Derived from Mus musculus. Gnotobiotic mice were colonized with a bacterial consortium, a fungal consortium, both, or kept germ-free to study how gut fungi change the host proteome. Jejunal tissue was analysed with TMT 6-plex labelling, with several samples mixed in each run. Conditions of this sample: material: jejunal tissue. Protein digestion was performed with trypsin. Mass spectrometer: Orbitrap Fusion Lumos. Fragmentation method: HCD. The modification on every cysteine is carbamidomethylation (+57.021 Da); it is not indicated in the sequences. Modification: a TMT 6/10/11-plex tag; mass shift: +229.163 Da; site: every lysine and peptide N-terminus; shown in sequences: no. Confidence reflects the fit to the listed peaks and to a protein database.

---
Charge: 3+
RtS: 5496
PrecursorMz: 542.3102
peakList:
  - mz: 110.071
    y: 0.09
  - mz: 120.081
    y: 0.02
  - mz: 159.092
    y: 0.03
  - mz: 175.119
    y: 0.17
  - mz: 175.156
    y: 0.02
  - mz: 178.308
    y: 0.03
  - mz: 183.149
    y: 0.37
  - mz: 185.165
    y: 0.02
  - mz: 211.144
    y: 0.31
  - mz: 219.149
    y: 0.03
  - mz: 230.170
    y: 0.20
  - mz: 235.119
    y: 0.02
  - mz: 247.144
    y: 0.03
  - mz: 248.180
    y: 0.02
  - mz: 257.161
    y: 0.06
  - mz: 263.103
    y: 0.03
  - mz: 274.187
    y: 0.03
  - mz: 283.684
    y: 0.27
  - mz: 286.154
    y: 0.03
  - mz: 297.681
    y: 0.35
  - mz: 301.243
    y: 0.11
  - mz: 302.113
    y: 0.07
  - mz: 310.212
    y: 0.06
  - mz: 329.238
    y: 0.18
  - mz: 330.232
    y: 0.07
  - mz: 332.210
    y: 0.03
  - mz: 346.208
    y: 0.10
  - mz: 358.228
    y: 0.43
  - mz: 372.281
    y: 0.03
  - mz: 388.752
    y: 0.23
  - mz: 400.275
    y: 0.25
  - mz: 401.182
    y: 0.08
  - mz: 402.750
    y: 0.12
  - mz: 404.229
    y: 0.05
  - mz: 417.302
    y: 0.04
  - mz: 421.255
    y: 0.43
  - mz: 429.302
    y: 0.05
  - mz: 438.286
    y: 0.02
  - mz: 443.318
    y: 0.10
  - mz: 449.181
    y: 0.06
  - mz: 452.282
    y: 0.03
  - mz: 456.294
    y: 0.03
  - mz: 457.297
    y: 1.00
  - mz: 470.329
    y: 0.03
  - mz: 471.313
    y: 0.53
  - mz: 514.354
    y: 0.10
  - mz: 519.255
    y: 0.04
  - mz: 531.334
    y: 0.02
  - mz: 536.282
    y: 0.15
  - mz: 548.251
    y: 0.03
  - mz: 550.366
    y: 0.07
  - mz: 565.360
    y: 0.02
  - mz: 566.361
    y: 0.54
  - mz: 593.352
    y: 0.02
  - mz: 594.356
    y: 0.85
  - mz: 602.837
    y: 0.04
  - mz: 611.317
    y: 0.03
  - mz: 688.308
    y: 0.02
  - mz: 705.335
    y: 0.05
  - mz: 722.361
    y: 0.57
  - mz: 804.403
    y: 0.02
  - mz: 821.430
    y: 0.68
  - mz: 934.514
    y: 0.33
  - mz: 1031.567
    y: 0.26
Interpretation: VAGHPLVWDFVR
Certainty: high
Formula: C75[13C]4H118N19[15N]O17 | Theoretical neutral mass: 1623.9088 Da | Backbone bonds with an ion: 11 of 11 | Taxon: Mus musculus | Measured neutral mass: 1623.909 Da | Peptide ends: one end was not made by the enzyme | Stretches of unproven order: none
Peaks accounted for: 110.071 (immonium H) | 120.081 (immonium F) | 159.092 (immonium W) | 175.119 (y1) | 183.149 (internal PL-28) | 211.144 (internal PL) | 219.149 (internal FV-28) | 230.170 (intact tag) | 235.119 (internal HP) | 247.144 (internal FV) | 257.161 (y2-17) | 263.103 (internal DF) | 274.187 (y2) | 286.154 (internal VW) | 297.681 (b4(2+)) | 301.243 (a1) | 302.113 (internal WD) | 310.212 (internal PLV) | 329.238 (b1) | 346.208 (b5(2+)) | 372.281 (a2) | 400.275 (b2) | 401.182 (internal VWD) | 402.750 (b6(2+)) | 404.229 (y3-17) | 421.255 (y3) | 429.302 (a3) | 449.181 (internal WDF) | 452.282 (b7(2+)) | 457.297 (b3) | 519.255 (y4-17) | 536.282 (y4) | 548.251 (internal VWDF) | 566.361 (a4) | 594.356 (b4) | 602.837 (b9(2+)) | 611.317 (internal PLVWD) | 705.335 (y5-17) | 722.361 (y5) | 804.403 (y6-17) | 821.430 (y6) | 934.514 (y7) | 1031.567 (y8)